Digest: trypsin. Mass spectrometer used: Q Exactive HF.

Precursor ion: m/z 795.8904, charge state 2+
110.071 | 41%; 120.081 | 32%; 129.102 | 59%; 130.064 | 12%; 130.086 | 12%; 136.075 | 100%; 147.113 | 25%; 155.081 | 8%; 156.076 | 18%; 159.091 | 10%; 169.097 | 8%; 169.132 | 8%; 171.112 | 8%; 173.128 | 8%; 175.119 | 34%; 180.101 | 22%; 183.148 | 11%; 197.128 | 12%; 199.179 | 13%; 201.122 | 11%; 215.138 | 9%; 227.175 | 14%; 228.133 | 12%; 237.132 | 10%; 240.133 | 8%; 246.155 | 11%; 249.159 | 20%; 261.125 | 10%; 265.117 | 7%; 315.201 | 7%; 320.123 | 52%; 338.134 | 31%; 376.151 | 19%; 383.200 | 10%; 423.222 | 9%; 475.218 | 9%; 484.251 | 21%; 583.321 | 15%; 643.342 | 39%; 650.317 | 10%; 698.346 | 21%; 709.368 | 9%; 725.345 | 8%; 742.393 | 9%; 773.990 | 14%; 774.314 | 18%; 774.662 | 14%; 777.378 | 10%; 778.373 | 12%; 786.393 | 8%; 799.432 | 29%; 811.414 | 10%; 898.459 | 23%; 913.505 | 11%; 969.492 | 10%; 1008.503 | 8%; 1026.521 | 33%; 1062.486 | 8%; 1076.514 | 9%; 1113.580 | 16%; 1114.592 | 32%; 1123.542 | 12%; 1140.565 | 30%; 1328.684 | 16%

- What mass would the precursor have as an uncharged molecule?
  The m/z less the proton mass (1.00728), all multiplied by 2, is 1589.766 Da.

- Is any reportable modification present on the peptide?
  Nope.

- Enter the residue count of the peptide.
  16 residues.

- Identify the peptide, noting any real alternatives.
  SSYINGASIDVTGGLH (confidence 99%)

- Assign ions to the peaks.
  imm Y 136.075; b3-H2O 320.123; imm H 110.071; y11 1026.521; b3 338.134; y12 1140.565; y9 898.459; y7 698.346; y5 484.251; y1 156.076; y6 583.321; y12-NH3 1123.542; int GGL 228.133; y4 383.200; y10 969.492; y11-H2O 1008.503